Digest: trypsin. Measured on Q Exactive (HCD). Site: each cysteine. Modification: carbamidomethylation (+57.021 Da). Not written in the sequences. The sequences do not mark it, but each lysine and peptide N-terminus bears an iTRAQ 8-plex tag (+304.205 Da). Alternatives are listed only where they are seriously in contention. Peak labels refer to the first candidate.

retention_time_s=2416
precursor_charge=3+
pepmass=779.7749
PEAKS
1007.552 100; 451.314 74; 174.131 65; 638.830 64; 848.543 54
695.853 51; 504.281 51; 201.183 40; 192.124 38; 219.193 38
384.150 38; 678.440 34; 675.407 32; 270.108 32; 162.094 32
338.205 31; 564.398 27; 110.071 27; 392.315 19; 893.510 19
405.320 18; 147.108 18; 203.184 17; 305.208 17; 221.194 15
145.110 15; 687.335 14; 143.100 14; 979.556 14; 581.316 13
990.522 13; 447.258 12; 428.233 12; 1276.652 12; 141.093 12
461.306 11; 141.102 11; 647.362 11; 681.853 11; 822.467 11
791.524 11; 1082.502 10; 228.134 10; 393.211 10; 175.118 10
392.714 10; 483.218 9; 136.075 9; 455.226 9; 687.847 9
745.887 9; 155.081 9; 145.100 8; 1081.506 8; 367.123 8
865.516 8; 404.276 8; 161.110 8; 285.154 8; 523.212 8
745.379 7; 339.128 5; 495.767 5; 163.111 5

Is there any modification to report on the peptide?
No, nothing to report.

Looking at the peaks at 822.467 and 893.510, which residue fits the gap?
The spacing comes out at 71.043. That corresponds to alanine (A), residue mass 71.037.

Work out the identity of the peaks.
| m/z | ion |
|---|---|
| 451.31 | y1+ +K |
| 564.40 | y2+ +I |
| 678.44 | y3+ +N |
| 791.52 | y4+ +L |
| 848.54 | y5+ +G |
| 461.31 | b1+ +R |
| 675.41 | b3+ +VD |
| 338.21 | b3++ |
| 822.47 | b4+ +F |
| 893.51 | b5+ +A |
| 447.26 | b5++ |
| 1007.55 | b6+ +N |
| 504.28 | b6++ |
| 581.32 | b8++ +PG |
| 1276.65 | b9+ +D |
| 638.83 | b9++ |
| 695.85 | b10++ +N |
| 745.38 | b11++ +V |
| 990.52 | b6-NH3+ |
| 495.77 | b6-NH3++ |
| 687.34 | b10-NH3++ |
| 865.52 | a5+ |
| 979.56 | a6+ |
| 155.08 | internal PG |
| 228.13 | internal LN |
| 270.11 | internal PGD |
| 285.15 | internal GLN |
| 384.15 | internal NPGD |
| 483.22 | internal PGDNV |
| 305.21 | whole tag |
| 745.89 | b11++ 13C |

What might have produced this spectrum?
RVDFANPGDNVGLNIK
Estimated probability: 99%